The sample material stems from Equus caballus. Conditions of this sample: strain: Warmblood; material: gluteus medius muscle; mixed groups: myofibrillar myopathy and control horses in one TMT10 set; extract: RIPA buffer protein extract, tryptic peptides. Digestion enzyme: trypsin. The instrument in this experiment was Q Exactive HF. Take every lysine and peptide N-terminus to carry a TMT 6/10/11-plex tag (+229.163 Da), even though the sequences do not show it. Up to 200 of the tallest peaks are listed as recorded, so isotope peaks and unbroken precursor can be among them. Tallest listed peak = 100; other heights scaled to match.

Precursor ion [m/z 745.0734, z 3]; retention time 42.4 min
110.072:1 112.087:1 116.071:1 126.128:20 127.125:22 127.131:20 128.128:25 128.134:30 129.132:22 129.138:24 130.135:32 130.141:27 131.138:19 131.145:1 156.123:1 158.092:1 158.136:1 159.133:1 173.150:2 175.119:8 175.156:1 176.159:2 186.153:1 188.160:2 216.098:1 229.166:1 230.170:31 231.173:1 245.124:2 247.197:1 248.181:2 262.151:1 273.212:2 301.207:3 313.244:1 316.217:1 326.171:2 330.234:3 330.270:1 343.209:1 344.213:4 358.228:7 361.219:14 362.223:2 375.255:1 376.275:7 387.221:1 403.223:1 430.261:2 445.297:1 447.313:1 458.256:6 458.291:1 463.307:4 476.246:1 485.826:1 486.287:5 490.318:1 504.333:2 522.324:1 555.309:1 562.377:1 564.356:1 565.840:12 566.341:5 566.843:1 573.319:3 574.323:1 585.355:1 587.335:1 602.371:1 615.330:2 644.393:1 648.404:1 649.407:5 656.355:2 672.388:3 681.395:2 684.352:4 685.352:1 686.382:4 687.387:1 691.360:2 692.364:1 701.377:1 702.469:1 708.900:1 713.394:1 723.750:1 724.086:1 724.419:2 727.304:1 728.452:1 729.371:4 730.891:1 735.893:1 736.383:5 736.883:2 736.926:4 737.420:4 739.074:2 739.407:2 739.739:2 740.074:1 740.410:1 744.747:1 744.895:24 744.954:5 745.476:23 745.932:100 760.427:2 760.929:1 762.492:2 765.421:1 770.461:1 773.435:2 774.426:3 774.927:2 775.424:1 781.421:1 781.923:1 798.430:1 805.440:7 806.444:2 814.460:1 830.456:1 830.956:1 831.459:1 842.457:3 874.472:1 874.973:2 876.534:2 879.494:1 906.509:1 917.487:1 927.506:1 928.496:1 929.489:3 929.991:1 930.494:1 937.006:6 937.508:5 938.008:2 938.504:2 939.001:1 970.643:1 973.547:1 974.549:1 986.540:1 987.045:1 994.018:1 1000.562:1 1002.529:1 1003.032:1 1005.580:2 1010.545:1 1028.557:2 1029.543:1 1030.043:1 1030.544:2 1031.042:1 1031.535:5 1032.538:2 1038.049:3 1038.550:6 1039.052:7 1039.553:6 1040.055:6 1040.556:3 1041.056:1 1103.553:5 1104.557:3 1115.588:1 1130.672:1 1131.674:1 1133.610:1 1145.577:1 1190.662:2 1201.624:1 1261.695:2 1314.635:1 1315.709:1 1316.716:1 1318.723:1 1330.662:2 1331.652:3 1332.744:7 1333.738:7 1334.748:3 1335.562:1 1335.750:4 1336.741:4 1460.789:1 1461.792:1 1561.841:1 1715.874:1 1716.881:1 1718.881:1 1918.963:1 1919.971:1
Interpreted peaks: 130.135 = reporter ion, 230.170 = tag ion, 128.134 = reporter ion, 130.141 = reporter ion, 128.128 = reporter ion, 129.138 = reporter ion, 129.132 = reporter ion, 127.125 = reporter ion, 126.128 = reporter ion, 127.131 = reporter ion, 131.138 = reporter ion, 361.219 = y3+, 565.840 = y8++, 175.119 = y1+, 358.228 = b1+, 937.006 = b14++, 1103.553 = b9+, 566.341 = y8++ 13C, 937.508 = b14++ 13C, 486.287 = b2+, 686.382 = y6+, 774.426 = b11++, 672.388 = b4+, 929.489 = y16-H2O++, 330.234 = a1+, 1104.557 = b9+ 13C, 573.319 = b3+, 774.927 = b11++ 13C, 739.407 = p-H2O+++ 13C, 739.739 = p-H2O+++ 13C2, 739.074 = p-H2O+++, 362.223 = y3+ 13C, 938.008 = b14++ 13C2, 938.504 = b14++ 13C3, 773.435 = b5+, 874.973 = y15++ 13C, 326.171 = PID internal, 245.124 = y2-NH3+, 687.387 = y6+ 13C, 231.173 = tag ion 13C, 930.494 = y16-H2O++ 13C2, 1130.672 = y8+, 458.291 = a2+, 644.393 = a4+, 1561.841 = y13+, 158.092 = y1-NH3+, 555.309 = b3-H2O+, 929.991 = y16-H2O++ 13C, 566.843 = y8++ 13C2, 781.923 = y13++ 13C, 740.074 = p-H2O+++ 13C3, 874.472 = y15++, 917.487 = b7+, 262.151 = y2+, 131.145 = reporter ion, 476.246 = y4+, 781.421 = y13++, 112.087 = imm R-NH3, 1460.789 = y12+, 343.209 = y3-H2O+, 775.424 = b11++ 13C2, 1131.674 = y8+ 13C, 830.456 = b6+, 987.045 = b15++ 13C, 765.421 = b11-H2O++, 1461.792 = y12+ 13C, 879.494 = b13++, 216.098 = GSA internal, 986.540 = b15++, 928.496 = b14-NH3++, 574.323 = b3+ 13C, 522.324 = y7++
Likeliest peptide: QQSVTGSADSKPIDVSR
Reliability: 99%
Other contenders: none
Molecular formula: C88[13C]8H163N25[15N]2O33
Precursor mass error: -5.9 ppm
Explained intensity: 52%
Bond coverage: 14 of 16
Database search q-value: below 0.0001
Observed mass: 2232.198 Da
Order not fixed by the main ion series: A8-D9, P12-I13
Looks chimeric with: AGQENISVSK, charge 2, m/z 745.93; its peaks: 376.275 = y1+, 463.307 = y2+, 562.377 = y3+, 615.330 = b4+, 649.407 = y4+, 729.371 = b5+, 762.492 = y5+, 842.457 = b6+, 876.534 = y6+, 1005.580 = y7+, 1028.557 = b8+, 1115.588 = b9+, 1190.662 = y9+